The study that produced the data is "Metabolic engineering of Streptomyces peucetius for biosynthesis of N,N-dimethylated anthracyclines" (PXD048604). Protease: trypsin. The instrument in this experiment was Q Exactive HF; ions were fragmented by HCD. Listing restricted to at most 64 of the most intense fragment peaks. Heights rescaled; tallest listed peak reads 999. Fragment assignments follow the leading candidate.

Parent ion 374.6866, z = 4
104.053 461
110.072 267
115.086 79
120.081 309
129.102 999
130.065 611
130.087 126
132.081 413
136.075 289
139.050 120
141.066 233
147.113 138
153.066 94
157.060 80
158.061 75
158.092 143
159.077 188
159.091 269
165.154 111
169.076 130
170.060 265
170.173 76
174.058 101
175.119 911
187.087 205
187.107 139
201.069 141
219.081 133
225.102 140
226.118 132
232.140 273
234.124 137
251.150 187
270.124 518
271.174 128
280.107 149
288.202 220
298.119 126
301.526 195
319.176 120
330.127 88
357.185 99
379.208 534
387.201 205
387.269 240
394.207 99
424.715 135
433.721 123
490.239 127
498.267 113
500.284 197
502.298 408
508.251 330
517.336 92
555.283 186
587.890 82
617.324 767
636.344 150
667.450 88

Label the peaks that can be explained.
y1	175.119
y2	232.140
y3	379.208
y4	508.251
y5	636.344
y7^2	433.721
y9^2	555.283
y10^3	394.207
y1-NH3	158.092
y4-H2O	490.239
y7-H2O^2	424.715
b2-H2O	298.119
immonium F	120.081
immonium W	159.091

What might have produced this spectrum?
{"EWADKTEKEFGR": 0.99}

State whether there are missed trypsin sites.
Cleavage did not occur after K5 and K8; the total is 2.

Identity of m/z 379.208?
The annotation at m/z 379.208 is y3, which stands for the last 3 residues (FGR), charge 1+.